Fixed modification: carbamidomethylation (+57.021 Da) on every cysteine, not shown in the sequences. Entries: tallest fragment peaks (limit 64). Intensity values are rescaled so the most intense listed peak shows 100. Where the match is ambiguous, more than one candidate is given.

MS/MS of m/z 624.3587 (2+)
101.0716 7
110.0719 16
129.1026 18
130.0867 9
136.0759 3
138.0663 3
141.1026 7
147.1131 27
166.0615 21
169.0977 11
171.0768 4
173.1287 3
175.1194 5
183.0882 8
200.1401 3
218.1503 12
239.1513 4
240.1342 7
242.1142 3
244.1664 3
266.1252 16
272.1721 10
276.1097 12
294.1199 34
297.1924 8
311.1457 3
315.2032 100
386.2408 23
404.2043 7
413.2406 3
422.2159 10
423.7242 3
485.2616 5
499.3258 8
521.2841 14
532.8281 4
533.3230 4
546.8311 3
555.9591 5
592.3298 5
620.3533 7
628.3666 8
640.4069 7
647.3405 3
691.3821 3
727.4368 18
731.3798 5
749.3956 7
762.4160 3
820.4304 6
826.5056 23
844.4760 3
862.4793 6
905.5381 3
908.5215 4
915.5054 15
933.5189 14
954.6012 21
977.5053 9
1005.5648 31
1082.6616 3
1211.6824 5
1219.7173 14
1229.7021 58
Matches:
  [Formyl]-HQKVVEIAPAK [90%]
Modifications: formylation on the N-terminus | Elemental formula: C56H94N16O16 | Calculated monoisotopic mass: 1246.7034 Da | Error: -0.4 ppm | Backbone bonds with an ion: 10 of 10 | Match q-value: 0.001 | Organism: Sordaria macrospora | Measured neutral mass: 1246.703 Da
Annotated peaks: 315.2032 y3 | 294.1199 b2 | 147.1131 y1 | 386.2408 y4 | 826.5056 y8 | 166.0615 b1 | 954.6012 y9 | 129.1026 y1-H2O | 727.4368 y7 | 110.0719 imm. H | 266.1252 a2 | 915.5054 b8-H2O | 933.5189 b8 | 521.2841 b4 | 218.1503 y2 | 276.1097 b2-H2O | 169.0977 int(AP) | 422.2159 b3 | 130.0867 y1-NH3 | 297.1924 y3-H2O | 499.3258 y5 | 628.3666 y6 | 404.2043 b3-H2O | 749.3956 b6 | 101.0716 imm. Q | 240.1342 int(APA) | 141.1026 int(AP-CO) | 620.3533 b5 | 862.4793 b7 | 731.3798 b6-H2O | 532.8281 y10-H2O(2+) | 533.3230 y10-NH3(2+) | 413.2406 int(VEIA) | 200.1401 y2-H2O | 138.0663 a1 | 1082.6616 y10 | 844.4760 b7-H2O

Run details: Material from Sordaria macrospora was analysed. Recorded for this sample: material: mycelium; medium: Sordaria Westergaard's medium with 50 nM biotin and 40 mg/L arginine; time: 4 days growth; treatment: biotin boost 10 µM, 30 min; extract: biotin affinity purification (Strep-Tactin). Proteins were proteolysed with trypsin. Instrument = Q Exactive HF. Fragment peaks have been charge-reduced to 1+ wherever their charge could be determined.